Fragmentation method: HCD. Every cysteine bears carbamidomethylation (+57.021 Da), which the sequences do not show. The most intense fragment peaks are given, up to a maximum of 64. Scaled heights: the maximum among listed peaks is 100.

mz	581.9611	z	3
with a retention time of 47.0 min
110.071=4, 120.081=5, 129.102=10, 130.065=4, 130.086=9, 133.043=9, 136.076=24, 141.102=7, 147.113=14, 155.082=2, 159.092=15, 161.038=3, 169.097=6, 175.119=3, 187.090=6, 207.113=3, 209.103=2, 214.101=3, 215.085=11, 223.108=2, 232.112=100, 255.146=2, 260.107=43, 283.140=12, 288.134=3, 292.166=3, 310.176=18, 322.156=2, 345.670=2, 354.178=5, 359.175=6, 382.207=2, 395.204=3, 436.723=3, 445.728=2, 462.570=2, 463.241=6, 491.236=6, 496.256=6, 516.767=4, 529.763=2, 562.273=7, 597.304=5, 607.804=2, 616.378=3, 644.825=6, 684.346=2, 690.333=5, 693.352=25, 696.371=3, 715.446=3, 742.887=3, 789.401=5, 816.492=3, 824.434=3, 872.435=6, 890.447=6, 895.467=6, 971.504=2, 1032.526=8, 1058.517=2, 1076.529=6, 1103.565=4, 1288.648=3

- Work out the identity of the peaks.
  147.11 is y1; 310.18 is y2; 496.26 is y3; 597.30 is y4; 696.37 is y5; 824.43 is y6; 895.47 is y7; 1032.53 is y8; 516.77 is y8(2+); 1103.57 is y9; 1288.65 is y11; 644.83 is y11(2+); 693.35 is y12(2+); 462.57 is y12(3+); 742.89 is y13(2+); 260.11 is b2; 359.18 is b3; 129.10 is y1-H2O; 130.09 is y1-NH3; 292.17 is y2-H2O; 607.80 is y10-NH3(2+); 684.35 is y12-H2O(2+); 133.04 is a1; 232.11 is a2; 872.44 is prec(2+); 155.08 is int PG; 209.10 is int AH; 283.14 is int PGQ; 288.13 is int TW; 354.18 is int PGQA; 382.21 is int VPGQ; 491.24 is int PGQAH; 562.27 is int PGQAHA; 110.07 is imm H; 136.08 is imm Y; 159.09 is imm W

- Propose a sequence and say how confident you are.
  CVVPGQAHAQVTWYK [confident, 99%]